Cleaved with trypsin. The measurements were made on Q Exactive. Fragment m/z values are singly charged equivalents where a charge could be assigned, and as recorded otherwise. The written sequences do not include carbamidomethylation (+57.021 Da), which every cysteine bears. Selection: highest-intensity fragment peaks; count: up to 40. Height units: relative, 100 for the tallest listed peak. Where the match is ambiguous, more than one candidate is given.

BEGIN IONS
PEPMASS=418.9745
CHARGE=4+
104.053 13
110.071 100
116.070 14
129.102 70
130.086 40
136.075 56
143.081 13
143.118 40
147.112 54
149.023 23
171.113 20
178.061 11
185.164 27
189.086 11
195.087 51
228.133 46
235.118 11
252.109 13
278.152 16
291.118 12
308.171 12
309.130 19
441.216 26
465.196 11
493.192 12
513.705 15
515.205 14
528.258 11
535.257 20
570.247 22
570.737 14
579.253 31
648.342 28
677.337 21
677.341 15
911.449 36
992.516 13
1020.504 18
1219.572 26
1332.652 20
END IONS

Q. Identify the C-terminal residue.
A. Lysine, symbol K.

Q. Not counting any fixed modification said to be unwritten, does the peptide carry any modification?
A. No, there is none to report.

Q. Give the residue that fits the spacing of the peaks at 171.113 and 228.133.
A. The difference is 57.020, which corresponds to glycine (G), residue mass 57.021.

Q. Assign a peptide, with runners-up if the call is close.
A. IGGLLGHNPHHVYMK
Estimated confidence: confident

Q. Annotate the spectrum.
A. 104.053 -> immonium M | 110.071 -> immonium H | 129.102 -> y1-H2O | 130.086 -> y1-NH3 | 136.075 -> immonium Y | 143.118 -> a2 | 147.112 -> y1 | 171.113 -> b2 | 195.087 -> int. GH | 228.133 -> b3 | 235.118 -> int. PH | 252.109 -> int. HN | 278.152 -> y2 | 308.171 -> int. LGH | 309.130 -> int. GHN | 441.216 -> y3 | 677.341 -> y5 | 911.449 -> y7 | 1219.572 -> y10 | 1332.652 -> y11

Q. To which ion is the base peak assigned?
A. m/z 110.071 is labelled immonium H, which refers to the immonium ion of histidine.

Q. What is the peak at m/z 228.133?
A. m/z 228.133 is labelled b3, which refers to the first 3 residues (IGG), charge 1+.

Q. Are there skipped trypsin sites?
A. The peptide contains none.

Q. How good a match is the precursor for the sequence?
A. Error +1.3 ppm vs. calculated m/z 418.9740.